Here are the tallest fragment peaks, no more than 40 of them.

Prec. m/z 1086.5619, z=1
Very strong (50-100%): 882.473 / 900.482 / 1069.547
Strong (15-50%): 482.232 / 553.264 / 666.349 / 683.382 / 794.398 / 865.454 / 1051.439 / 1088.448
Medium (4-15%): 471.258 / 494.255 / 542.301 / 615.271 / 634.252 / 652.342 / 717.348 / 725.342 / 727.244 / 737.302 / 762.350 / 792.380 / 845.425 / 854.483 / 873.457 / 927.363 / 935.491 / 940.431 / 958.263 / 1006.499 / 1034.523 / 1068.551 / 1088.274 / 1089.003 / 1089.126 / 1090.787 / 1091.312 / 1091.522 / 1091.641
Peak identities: p-NH3 = 1069.547; b8 = 882.473; b7-NH3 = 794.398; b5-NH3 = 553.264; b8-NH3 = 865.454; b4-NH3 = 482.232; b6-NH3 = 666.349; b6 = 683.382; p-H2O = 1068.551; a8 = 854.483; y6 = 717.348; y7 = 873.457
Peptide call: NVREALQAW [confident]
Modifications: none | Formula: C48H75N15O14 | Calculated monoisotopic mass: 1085.5618 Da | Error: -6.6 ppm | Intensity explained: 48% | Cleavages seen: 4 of 8 | From protein: Menin (MEN1, O00255) | Protein positions: 333-341

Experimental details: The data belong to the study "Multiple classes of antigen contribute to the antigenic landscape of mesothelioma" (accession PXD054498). The sample was prepared from Homo sapiens. The sample: material: pleural effusion cells; clinical group: epithelioid malignant pleural mesothelioma; extract: HLA class I peptides (W6/32 immunoprecipitation). Undigested sample; no protease applied. Acquisition was done on Bruker Daltonics timsTOF series.